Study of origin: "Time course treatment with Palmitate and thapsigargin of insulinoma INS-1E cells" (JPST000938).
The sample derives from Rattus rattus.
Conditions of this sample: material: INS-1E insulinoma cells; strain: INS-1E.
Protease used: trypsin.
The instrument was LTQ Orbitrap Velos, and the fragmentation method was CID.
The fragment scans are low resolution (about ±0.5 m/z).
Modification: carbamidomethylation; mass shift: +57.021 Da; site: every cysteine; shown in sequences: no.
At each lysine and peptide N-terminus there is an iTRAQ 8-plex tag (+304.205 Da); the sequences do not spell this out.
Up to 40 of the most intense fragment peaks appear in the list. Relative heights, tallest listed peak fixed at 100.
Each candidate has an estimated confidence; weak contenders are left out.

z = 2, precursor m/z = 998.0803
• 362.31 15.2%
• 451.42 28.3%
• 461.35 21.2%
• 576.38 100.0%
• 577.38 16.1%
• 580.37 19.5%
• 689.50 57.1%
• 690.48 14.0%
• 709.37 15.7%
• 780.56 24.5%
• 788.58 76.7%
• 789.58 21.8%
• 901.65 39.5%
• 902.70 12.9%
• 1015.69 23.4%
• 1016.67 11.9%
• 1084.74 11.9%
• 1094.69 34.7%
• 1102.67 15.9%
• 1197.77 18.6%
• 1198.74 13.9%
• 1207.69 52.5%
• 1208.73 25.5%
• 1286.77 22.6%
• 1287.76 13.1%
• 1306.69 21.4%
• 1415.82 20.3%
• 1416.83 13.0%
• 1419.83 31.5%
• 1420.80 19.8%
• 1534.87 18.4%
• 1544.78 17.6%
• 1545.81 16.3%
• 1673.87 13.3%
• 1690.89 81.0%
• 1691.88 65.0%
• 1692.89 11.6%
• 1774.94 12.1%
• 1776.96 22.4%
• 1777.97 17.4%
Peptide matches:
  GVDLVLNSLAEEK (99%)
Modifications: only the fixed ones
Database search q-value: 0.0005
Residues the ladder does not order: none
Matched peaks: 362.31 is b1+ | 451.42 is y1+ | 461.35 is b2+ | 576.38 is b3+ | 577.38 is b3+ isotope | 580.37 is y2+ | 689.50 is b4+ | 690.48 is b4+ isotope | 709.37 is y3+ | 780.56 is y4+ | 788.58 is b5+ | 789.58 is b5+ isotope | 901.65 is b6+ | 902.70 is b6+ isotope | 1015.69 is b7+ | 1016.67 is b7+ isotope | 1084.74 is b8-H2O+ | 1094.69 is y7+ | 1102.67 is b8+ | 1197.77 is b9-H2O+ | 1207.69 is y8+ | 1208.73 is y8+ isotope | 1286.77 is b10+ | 1287.76 is b10+ isotope | 1306.69 is y9+ | 1415.82 is b11+ | 1416.83 is b11+ isotope | 1419.83 is y10+ | 1420.80 is y10+ isotope | 1534.87 is y11+ | 1544.78 is b12+ | 1545.81 is b12+ isotope